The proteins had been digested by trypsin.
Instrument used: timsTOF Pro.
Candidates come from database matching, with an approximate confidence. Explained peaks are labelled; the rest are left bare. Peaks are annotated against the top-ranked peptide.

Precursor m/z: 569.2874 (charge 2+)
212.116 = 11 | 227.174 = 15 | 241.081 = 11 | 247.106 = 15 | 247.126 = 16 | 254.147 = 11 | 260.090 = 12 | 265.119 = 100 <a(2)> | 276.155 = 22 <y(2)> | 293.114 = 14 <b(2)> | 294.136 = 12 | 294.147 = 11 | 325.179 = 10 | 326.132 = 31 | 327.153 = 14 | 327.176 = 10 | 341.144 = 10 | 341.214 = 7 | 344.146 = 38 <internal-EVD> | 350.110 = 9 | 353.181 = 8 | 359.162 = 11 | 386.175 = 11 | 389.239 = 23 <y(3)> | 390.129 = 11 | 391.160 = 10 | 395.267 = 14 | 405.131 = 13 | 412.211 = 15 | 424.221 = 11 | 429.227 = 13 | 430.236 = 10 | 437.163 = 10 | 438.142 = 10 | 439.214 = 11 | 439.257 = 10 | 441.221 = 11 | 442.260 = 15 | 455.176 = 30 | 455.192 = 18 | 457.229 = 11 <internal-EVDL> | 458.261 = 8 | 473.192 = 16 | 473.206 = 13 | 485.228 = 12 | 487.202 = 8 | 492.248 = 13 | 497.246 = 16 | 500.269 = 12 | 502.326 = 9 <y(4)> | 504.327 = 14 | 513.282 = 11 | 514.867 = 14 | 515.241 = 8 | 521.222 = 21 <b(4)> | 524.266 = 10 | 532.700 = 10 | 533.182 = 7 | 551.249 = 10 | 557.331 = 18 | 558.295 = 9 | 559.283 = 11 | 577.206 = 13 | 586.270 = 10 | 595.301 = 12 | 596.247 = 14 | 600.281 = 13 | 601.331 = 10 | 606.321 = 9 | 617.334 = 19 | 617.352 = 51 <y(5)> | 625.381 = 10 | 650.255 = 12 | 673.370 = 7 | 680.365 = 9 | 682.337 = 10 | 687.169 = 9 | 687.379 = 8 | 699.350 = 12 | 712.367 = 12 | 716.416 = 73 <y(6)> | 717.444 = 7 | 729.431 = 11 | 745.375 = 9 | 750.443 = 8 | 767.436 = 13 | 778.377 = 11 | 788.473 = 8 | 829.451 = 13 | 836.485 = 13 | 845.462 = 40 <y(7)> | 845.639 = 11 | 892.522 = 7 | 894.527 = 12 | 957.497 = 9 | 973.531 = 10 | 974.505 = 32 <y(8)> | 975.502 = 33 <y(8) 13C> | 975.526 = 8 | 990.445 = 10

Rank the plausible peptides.
- YEEVDLIEK, probability 99%

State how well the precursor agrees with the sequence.
Calc. m/z 569.2873, error +0.1 ppm.

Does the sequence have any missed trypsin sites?
Zero missed sites.

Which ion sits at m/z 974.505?
m/z 974.505 corresponds to y(8), i.e. the last 8 residues (EEVDLIEK), charge 1+.

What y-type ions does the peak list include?
y2, y3, y4, y5, y6, y7 and y8.